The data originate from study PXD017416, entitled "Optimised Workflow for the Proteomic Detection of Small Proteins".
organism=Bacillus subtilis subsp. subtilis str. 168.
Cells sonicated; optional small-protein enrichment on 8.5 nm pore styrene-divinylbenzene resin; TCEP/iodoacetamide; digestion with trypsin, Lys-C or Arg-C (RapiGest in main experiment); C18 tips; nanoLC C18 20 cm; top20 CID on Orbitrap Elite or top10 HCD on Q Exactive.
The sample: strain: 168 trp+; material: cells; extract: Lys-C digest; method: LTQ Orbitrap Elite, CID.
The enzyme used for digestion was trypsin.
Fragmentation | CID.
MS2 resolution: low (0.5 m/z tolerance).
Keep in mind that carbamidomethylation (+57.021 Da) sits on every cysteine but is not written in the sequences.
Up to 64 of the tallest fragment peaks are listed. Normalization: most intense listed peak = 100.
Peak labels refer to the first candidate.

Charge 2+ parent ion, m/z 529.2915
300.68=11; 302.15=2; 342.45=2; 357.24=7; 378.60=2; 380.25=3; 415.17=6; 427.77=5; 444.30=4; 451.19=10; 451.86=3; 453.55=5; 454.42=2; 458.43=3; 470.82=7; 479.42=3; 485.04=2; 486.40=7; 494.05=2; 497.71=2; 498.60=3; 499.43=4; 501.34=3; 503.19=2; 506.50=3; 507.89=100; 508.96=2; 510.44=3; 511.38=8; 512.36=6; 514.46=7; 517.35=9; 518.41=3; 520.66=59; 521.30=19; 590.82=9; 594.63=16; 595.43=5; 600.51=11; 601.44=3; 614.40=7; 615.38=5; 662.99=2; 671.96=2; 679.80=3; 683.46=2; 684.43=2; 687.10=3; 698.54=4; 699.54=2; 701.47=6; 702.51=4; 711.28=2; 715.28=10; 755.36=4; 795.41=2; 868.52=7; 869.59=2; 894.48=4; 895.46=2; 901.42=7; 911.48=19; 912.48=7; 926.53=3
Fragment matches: y3 +PLK = 357.24 | y4 +S = 444.30 | y5 +R = 600.51 | y5 2+ = 300.68 | y6 +D = 715.28 | y7 +W = 901.42 | y7 2+ = 451.19 | b4 = 614.40 | b5 +S = 701.47 | b7 +PL = 911.48 | b7-NH3 = 894.48 | p-H2O 2+ = 520.66 | y5 isotope = 601.44 | b5 isotope = 702.51 | b7-NH3 isotope = 895.46 | b7 isotope = 912.48
Peptide matches:
- [+43.0058]-LWDRSPLK, high, 90%
Modified residues: carbamylation on the N-terminus
Intensity explained: 36%
Cleavages seen: 6 of 7
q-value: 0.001
Protein match: Uncharacterized peptidase YuxL (yuxL, P39839)
Position in protein: 575-582
Protein's organism: Bacillus subtilis
Measured neutral mass: 1056.568 Da
Stretches of unproven order: P6-L7